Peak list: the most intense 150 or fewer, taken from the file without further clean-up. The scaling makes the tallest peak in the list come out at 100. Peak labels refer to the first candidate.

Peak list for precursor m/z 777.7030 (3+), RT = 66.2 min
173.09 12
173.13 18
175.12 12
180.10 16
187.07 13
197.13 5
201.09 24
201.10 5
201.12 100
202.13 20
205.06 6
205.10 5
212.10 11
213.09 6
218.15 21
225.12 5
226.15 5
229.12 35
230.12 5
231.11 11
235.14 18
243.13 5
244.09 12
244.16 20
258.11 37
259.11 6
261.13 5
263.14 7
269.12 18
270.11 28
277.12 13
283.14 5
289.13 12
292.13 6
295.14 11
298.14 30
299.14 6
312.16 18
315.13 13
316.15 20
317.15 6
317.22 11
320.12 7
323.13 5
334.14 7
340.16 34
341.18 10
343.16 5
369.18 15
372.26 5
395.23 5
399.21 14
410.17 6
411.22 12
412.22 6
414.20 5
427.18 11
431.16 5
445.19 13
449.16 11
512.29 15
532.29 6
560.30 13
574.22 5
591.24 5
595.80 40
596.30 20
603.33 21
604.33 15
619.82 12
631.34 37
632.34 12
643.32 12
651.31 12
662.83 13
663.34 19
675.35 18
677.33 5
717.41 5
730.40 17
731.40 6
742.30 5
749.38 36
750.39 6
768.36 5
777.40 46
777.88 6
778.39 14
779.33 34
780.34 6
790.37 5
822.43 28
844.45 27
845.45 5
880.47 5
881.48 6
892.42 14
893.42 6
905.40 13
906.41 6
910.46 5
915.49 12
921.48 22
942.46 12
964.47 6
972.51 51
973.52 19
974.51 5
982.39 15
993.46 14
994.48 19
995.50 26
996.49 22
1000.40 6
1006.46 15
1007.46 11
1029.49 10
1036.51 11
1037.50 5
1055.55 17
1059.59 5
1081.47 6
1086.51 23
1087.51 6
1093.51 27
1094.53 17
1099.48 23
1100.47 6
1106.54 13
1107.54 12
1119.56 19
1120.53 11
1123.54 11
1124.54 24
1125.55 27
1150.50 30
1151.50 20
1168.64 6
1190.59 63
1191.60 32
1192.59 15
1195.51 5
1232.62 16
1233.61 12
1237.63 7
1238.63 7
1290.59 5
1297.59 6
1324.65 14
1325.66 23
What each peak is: 218.15 y2 +AK, 317.22 y3 +V, 560.30 y5 +NE, 631.34 y6 +A, 730.40 y7 +V, 844.45 y8 +N, 915.49 y9 +A, 972.51 y10 +G, 1119.56 y11 +M[Oxidation], 1232.62 y12 +L, 996.49 y19^2+, 269.12 b3 +GPN, 340.16 b4 +A, 651.31 b7 +PDV, 1000.40 b10 +DM[Oxidation]S, 1099.48 b11 +V, 201.12 y2-NH3, 1055.55 y11-CH4SO, 964.47 y19-CH4SO^2+, 323.13 b4-NH3, 982.39 b10-H2O, 1081.47 b11-H2O, 1195.51 b12-NH3, 312.16 a4, 283.14 int PNA, 315.13 int ANE, 343.16 int NEV, 414.20 int VANE, 427.18 int PDVD, 574.22 int PDVDM[Oxidation], 202.13 y2-NH3 iso1, 632.34 y6 iso1, 731.40 y7 iso1, 845.45 y8 iso1, 973.52 y10 iso1
Matches:
1) GPNAPDVDM[Oxidation]SVLM[Oxidation]GANVANEVAK, probability 0.99
Modified residues: oxidation on M9 and oxidation on M13; Molecular formula: C96H159N27O36S2; Theoretical neutral mass: 2330.0882 Da; Explained intensity: 28%; Cleavages seen: 14 of 22; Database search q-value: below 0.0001; From protein: Glycerol-3-phosphate dehydrogenase [NAD(+)] (PANT1444_LOCUS14174, A0A7S0EYM2); Position in protein: 169-191

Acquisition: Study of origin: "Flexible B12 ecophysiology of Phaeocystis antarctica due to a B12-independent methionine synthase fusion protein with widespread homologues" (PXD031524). The analysed material came from Phaeocystis antarctica. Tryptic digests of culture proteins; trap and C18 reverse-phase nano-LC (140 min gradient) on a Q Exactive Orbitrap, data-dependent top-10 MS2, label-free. The protein sample was treated with trypsin for digestion. Instrument used: Q Exactive.